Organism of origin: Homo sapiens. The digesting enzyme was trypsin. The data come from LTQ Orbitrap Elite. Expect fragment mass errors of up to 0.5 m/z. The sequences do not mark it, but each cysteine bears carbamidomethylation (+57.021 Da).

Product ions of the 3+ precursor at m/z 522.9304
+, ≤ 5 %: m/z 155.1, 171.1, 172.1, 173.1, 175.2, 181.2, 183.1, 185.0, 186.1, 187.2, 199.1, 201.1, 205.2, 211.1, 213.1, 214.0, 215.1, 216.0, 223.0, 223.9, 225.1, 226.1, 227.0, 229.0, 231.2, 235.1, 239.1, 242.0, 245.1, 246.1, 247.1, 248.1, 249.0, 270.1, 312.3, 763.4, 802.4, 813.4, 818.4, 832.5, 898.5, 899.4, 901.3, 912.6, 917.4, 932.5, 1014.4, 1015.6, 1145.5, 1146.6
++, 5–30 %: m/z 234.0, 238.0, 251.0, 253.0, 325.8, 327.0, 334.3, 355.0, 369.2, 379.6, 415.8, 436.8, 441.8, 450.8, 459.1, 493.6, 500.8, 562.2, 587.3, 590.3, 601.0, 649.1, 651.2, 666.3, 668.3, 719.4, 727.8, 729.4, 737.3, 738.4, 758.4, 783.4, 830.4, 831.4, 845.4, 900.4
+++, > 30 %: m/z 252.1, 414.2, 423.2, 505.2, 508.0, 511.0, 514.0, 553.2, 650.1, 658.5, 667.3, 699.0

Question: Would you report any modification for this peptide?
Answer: Yes, it has a heavy SILAC label on K4 and a heavy SILAC label on K13.

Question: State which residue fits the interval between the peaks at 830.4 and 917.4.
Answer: Gap of 87.0 observed, consistent with residue mass 87.0 for serine (S).

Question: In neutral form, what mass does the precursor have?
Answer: 1565.769 Da, found by subtracting 1.00728 from the m/z and multiplying the difference by 3.

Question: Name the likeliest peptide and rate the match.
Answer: GLDK[+8.0142]EVSYNWDPK[+8.0142]
ID confidence: almost certain

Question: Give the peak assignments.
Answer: {"699.0": "y11^2", "658.5": "b11^2", "252.1": "y2", "667.3": "y5", "508.0": "b9^2", "553.2": "y4", "415.8": "y6^2", "737.3": "b7", "441.8": "b8-H2O^2", "459.1": "y7^2", "450.8": "b8^2", "668.3": "y5+i", "601.0": "b10^2", "830.4": "y6", "719.4": "b7-H2O", "369.2": "b7^2", "831.4": "y6+i", "738.4": "b7+i", "900.4": "b8", "325.8": "b6^2", "334.3": "y5^2", "901.3": "b8+i", "171.1": "b2", "1014.4": "b9", "917.4": "y7", "1145.5": "y9", "1015.6": "b9+i", "1146.6": "y9+i"}

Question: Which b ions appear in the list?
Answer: b2, b6, b7, b8, b9, b10 and b11.